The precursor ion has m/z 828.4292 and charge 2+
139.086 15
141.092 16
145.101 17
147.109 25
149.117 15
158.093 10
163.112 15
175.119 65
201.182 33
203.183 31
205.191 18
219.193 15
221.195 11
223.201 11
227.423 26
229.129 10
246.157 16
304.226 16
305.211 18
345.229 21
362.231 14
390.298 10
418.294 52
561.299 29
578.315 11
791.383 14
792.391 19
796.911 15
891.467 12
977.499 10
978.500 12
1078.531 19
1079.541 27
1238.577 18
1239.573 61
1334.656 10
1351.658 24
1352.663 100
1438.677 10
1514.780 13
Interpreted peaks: y1-NH3 at 158.093, y1 at 175.119, y2-NH3 at 229.129, y2 at 246.157, whole tag at 305.211, y3 at 345.229, a1 at 390.298, b1 at 418.294, y5 at 561.299, y7 at 791.383, y9 at 977.499, y9 isotope at 978.500, y10 at 1078.531, y11 at 1238.577
Interpretation: [+304.2054]-LC[+57.0215]TSVTESEVAR (confidence 99%)
Modifications: an iTRAQ 8-plex tag on the N-terminus and carbamidomethylation on C2 | Molecular formula: C61[13C]7H118N19[15N]O25S | Calculated monoisotopic mass: 1654.8503 Da | Mass error: -3.9 ppm | Bonds covered: 8 of 11 | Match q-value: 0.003 | Neutral mass: 1654.844 Da | Residues whose order the peaks leave open: S4-V5, T6-E7, S8-E9

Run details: The sample material stems from Capra hircus. Conditions of this sample: strain: Anhui white goat; material: ovary; itraq mix: prepubertal and pubertal ovaries. The digest was prepared with trypsin. Data were collected on Q Exactive HF.